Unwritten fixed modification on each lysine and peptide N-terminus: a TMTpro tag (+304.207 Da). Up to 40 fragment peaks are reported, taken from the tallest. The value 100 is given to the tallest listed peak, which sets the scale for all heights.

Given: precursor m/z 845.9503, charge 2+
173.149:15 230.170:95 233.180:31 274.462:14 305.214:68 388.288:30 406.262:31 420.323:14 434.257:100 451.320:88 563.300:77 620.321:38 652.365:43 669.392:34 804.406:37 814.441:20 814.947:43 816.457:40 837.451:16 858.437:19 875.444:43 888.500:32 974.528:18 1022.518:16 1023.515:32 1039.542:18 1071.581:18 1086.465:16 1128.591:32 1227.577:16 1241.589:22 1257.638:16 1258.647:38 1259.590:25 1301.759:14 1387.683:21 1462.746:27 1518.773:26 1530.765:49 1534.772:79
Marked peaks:
y1+	451.320
y2+	669.392
y3+	816.457
y5+	974.528
y6+	1071.581
y7+	1128.591
y8+	1257.638
b1+	434.257
b2+	563.300
b3+	620.321
b5+	804.406
b6+	875.444
b7+	1022.518
y2-NH3+	652.365
a1+	406.262
cleaved tag	305.214
Suggested sequence: EEGPSAFW[+31.9898]K
Certainty: 90%
Calculated monoisotopic mass: 1689.8859 Da
Explained intensity: 50%
Backbone bonds with an ion: 8 of 8
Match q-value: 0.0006
Observed mass: 1689.886 Da
Residues whose order the peaks leave open: none

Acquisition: Organism of origin: Mus musculus. Sample details: strain: C57BL/6J; genotype: wild type; mixed in run: ages 6, 15, 24 and 30 months. The protease here was trypsin. The measurements were made on Orbitrap Fusion Lumos.